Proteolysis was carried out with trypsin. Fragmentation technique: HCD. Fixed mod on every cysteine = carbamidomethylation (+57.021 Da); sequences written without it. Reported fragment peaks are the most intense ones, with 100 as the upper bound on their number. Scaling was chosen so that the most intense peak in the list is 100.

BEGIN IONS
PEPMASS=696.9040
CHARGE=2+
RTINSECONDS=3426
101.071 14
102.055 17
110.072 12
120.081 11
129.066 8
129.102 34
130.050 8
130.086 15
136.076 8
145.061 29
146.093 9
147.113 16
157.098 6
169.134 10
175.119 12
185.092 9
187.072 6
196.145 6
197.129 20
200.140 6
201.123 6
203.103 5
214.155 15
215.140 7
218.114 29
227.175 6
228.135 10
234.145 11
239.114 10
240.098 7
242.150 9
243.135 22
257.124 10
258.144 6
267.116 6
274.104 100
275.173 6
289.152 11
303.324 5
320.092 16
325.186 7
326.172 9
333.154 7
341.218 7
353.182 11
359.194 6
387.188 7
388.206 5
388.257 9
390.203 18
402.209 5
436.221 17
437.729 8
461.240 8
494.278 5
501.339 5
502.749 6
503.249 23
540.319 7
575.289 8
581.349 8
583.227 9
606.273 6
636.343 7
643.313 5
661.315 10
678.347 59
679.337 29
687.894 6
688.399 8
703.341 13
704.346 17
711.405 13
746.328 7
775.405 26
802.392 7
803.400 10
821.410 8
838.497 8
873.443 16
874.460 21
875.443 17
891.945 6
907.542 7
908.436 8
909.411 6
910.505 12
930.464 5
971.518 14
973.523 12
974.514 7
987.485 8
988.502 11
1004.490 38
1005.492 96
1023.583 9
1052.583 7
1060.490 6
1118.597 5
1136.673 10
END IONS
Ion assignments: 147.11 y1 +K | 275.17 y2 +Q | 388.26 y3 +L | 501.34 y4 +I | 910.51 y8 | 1023.58 y9 +L | 1136.67 y10 +L | 257.12 b2 +QQ | 821.41 b7 | 129.10 y1-18 | 130.09 y1-17 | 258.14 y2-17 | 239.11 b2-18 | 240.10 b2-17 | 353.18 b3-17 | 803.40 b7-18 | 402.21 b7-18(2+) | 874.46 b8-18 | 875.44 b8-17 | 437.73 b8-18(2+) | 988.50 b9-17 | 494.28 b9-18(2+) | 101.07 a1 | 687.89 parent-18(2+) | 688.40 parent-17(2+) | 110.07 immonium H
Shortlist:
1) QQLLSNHAILQK [confident]
PTMs: none
Calculated mass: 1391.7885 Da
Order not shown by the fragments: S5-H7